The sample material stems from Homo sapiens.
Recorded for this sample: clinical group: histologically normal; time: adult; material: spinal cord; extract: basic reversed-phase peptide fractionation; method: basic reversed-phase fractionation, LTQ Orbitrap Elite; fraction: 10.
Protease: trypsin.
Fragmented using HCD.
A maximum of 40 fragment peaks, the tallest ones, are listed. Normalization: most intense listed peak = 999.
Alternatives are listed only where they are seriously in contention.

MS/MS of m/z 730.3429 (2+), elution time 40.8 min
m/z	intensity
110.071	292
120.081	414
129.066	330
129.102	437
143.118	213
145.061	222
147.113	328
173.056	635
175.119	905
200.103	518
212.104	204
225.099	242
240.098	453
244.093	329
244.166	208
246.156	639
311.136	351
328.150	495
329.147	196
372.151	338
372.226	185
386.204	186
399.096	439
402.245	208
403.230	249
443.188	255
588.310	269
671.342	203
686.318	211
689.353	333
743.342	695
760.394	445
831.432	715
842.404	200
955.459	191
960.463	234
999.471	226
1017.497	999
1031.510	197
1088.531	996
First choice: [+43.0058]-EAQAGEAATGEGGLR
Match confidence: high, 99%
Could also be: none in contention
Molecular formula: C57H94N20O25
Intensity explained: 52%
Bonds covered: 10 of 14
Protein: Periaxin (PRX, Q9BXM0)
Position in protein: 1230-1244
Protein's organism: Homo sapiens
Precursor neutral mass: 1458.671 Da
Order not shown by the fragments: G5-E6, G10-E11, G12-L14
Assigned peaks: y_11 (1017.497) | y_12 (1088.531) | y_1 (175.119) | y_9 (831.432) | b_1 (173.056) | internal-AQ (200.103) | y_8 (760.394) | b_3 (372.151) | y_7 (689.353) | internal-AG (129.066) | b_2 (244.093) | y_6 (588.310) | b_4 (443.188) | a_1 (145.061) | y_4 (402.245) | y_7-H2O (671.342) | internal-AGEA (329.147)